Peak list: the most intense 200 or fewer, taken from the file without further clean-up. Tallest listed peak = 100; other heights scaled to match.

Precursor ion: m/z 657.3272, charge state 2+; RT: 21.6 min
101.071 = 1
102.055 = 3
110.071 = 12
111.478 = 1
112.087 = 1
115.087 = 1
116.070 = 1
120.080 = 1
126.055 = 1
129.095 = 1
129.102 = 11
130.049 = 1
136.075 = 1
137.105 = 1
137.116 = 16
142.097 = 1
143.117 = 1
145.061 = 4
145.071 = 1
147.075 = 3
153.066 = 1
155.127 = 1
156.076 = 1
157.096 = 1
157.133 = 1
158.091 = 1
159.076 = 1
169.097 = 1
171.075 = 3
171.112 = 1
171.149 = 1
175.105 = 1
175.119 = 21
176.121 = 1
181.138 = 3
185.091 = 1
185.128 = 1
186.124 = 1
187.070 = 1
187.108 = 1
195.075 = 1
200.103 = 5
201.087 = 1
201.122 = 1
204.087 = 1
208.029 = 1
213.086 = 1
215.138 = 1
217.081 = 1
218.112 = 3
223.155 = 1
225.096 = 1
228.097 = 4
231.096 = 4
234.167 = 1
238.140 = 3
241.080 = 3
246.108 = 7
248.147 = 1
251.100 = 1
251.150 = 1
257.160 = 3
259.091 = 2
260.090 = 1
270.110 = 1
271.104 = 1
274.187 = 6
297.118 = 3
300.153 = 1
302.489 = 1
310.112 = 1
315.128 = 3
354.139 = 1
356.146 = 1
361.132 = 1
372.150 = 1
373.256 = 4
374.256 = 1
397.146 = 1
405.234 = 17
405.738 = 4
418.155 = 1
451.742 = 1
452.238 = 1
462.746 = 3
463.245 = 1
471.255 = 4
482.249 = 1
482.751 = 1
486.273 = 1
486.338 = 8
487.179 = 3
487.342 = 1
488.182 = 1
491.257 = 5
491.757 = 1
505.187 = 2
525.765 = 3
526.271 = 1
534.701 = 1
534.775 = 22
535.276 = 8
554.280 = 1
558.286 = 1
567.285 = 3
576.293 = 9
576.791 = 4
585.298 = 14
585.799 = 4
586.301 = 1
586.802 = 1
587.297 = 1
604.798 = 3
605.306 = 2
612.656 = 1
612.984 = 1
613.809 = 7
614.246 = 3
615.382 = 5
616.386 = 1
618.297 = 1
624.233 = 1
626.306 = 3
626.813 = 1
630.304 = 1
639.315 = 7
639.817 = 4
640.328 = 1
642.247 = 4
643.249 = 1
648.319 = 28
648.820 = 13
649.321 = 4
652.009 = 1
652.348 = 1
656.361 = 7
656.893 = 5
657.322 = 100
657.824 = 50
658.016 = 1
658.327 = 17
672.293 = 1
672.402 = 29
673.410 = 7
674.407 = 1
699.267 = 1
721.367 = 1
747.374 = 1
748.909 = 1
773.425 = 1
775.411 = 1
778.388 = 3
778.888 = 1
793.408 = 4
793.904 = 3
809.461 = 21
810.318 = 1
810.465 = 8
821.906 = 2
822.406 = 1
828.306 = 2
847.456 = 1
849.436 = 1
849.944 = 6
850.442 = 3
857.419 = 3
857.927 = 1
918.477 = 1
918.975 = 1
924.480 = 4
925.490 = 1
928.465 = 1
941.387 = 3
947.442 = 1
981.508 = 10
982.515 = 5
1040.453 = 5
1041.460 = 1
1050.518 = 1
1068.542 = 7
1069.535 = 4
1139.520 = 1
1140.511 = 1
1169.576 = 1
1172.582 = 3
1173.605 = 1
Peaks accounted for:
* 175.119 = y1
* 274.187 = y2
* 373.256 = y3
* 486.338 = y4
* 615.382 = y5
* 672.402 = y6
* 809.461 = y7
* 405.234 = y7(2+)
* 924.480 = y8
* 462.746 = y8(2+)
* 981.508 = y9
* 491.257 = y9(2+)
* 1068.542 = y10
* 534.775 = y10(2+)
* 585.298 = y11(2+)
* 613.809 = y12(2+)
* 145.061 = b2
* 246.108 = b3
* 505.187 = b6
* 642.247 = b7
* 699.267 = b8
* 828.306 = b9
* 941.387 = b10
* 1040.453 = b11
* 1139.520 = b12
* 158.091 = y1-NH3
* 257.160 = y2-NH3
* 482.249 = y9-H2O(2+)
* 525.765 = y10-H2O(2+)
* 576.293 = y11-H2O(2+)
* 604.798 = y12-H2O(2+)
* 228.097 = b3-H2O
* 315.128 = b4-H2O
* 372.150 = b5-H2O
* 487.179 = b6-H2O
* 624.233 = b7-H2O
* 218.112 = a3
* 648.319 = precursor-H2O(2+)
* 657.322 = precursor(2+)
* 159.076 = internal-GT
* 187.070 = internal-GE
* 300.153 = internal-GEL
* 310.112 = internal-GDH
* 361.132 = internal-TSGD
* 397.146 = internal-SGDH
* 102.055 = Imm-E
* 110.071 = Imm-H
* 112.087 = Imm-R-NH3
* 176.121 = y1 isotope
* 374.256 = y3 isotope
* 405.738 = y7(2+) isotope
* 463.245 = y8(2+) isotope
* 482.751 = y9-H2O(2+) isotope
* 487.342 = y4 isotope
* 488.182 = b6-H2O isotope
* 491.757 = y9(2+) isotope
* 526.271 = y10-H2O(2+) isotope
* 535.276 = y10(2+) isotope
* 576.791 = y11-H2O(2+) isotope
* 585.799 = y11(2+) isotope
* 586.301 = y11(2+) 2nd isotope
* 586.802 = y11(2+) 3rd isotope
* 605.306 = y12-H2O(2+) isotope
* 616.386 = y5 isotope
* 643.249 = b7 isotope
* 648.820 = precursor-H2O(2+) isotope
* 649.321 = precursor-H2O(2+) 2nd isotope
* 657.824 = precursor(2+) isotope
* 658.327 = precursor(2+) 2nd isotope
* 673.410 = y6 isotope
* 810.465 = y7 isotope
* 925.490 = y8 isotope
* 982.515 = y9 isotope
* 1041.460 = b11 isotope
Putative IDs:
1. SGTSGDHGELVVR	high, 99%
Mods: none | Monoisotopic mass: 1312.6371 Da | Precursor error: +2.1 ppm | Share of listed intensity explained: 73% | Species: Homo sapiens | Order not fixed by the main ion series: none

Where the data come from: The sample was sourced from Homo sapiens. The sample: material: cell lysate; method: SILAC, Q Exactive; silac pair: MCF-10A vs MCF-7. Fragmentation was done with HCD.